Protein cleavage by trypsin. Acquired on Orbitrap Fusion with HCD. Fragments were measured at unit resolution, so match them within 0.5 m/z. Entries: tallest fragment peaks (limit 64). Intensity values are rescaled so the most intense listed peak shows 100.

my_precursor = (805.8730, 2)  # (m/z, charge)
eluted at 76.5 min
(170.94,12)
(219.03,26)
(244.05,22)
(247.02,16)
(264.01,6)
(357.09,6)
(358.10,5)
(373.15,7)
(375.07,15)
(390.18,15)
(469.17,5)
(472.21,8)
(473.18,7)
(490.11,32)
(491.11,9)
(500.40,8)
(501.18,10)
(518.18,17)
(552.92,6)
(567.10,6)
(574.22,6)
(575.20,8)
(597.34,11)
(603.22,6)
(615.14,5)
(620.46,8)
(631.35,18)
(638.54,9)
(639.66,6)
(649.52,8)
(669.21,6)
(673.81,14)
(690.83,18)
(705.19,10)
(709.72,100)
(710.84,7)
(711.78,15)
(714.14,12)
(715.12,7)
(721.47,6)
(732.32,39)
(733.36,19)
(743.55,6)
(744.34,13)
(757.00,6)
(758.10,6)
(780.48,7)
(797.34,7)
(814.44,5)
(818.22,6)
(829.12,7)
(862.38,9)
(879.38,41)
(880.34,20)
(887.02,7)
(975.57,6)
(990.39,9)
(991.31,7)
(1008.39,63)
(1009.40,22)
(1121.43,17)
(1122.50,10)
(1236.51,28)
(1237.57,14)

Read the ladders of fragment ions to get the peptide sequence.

Precursor: m/z 805.8730; charge: 2+; neutral mass: 1609.731 Da.

y-ion ladder, read starting at the C-terminus, from H2O plus a proton (19.018):
y? 390.18: +371.16 = an unread stretch
y? 518.18: +128.00 = K/Q
y? 631.35: +113.17 = L/I
y? 732.32: +100.97 = T
y? 879.38: +147.06 = F
y? 1008.39: +129.01 = E
y? 1121.43: +113.04 = L/I
y? 1236.51: +115.08 = D
The gap from the last y ion to the whole peptide (MH+) is 374.23, which corresponds to an unread stretch

b ladder, starting at 1.007 for a proton, read from the N-terminus:
b2 247.02: +246.01 = maybe D + M, or F + V, or M(+15.99) + V; order not shown
b3 375.07: +128.05 = K/Q
b4 490.11: +115.04 = D
b5 603.22: +113.11 = L/I

Result: (246.01 Da)(K/Q)DLEFTL(K/Q)(371.16 Da), incomplete where a mass is shown. L stands for leucine or isoleucine, which have the same mass.

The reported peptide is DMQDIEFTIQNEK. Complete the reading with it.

The gap of 246.01 is DM, calculated 246.067.
The gap of 371.16 is NEK, calculated 371.180.
The peptide's calculated mass is 1609.729 Da.

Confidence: firm, 99%
Assignments: y8 1008.39; y7 879.38; y6 732.32; b4 490.11; y10 1236.51; a2 219.03; y8 iso1 1009.40; y7 iso1 880.34; y6 iso1 733.36; y5 631.35; y4 518.18; y9 1121.43; b2 247.02; y3 390.18; b3 375.07; y11-H2O 2+ 673.81; y10 iso1 1237.57; b6-H2O 714.14; y4-NH3 501.18; y9 iso1 1122.50; y7-NH3 862.38; b4 iso1 491.11; y8-H2O 990.39; b4-H2O 472.21; a5 575.20; y8-H2O iso1 991.31; y3-NH3 373.15; b3-H2O 357.09; b5 603.22